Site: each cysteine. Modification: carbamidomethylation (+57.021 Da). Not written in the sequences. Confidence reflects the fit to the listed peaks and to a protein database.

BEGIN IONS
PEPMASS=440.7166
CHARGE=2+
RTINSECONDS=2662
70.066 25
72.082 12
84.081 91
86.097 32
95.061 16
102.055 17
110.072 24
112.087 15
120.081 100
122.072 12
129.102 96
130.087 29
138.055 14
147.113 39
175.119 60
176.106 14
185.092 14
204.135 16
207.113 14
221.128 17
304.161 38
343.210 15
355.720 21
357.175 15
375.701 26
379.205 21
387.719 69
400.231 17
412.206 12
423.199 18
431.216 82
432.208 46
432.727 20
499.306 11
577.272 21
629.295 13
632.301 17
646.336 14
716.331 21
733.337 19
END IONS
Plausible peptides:
* FSGREER (very likely)
Calculated mass: 879.4199 Da
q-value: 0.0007
Measured neutral mass: 879.419 Da
Annotated peaks: imm(E) 102.055; imm(R-NH3) 112.087; imm(F) 120.081; y1 175.119; a2 207.113; y2 304.161; prec-NH3²⁺ 432.208; b5 577.272; y5-NH3 629.295; y5 646.336; y6-NH3 716.331

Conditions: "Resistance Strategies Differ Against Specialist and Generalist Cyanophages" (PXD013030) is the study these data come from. Sample details: organism: Synechococcus; treatment: cyanophage infection. The digest was prepared with trypsin. Acquisition: HCD on Q Exactive.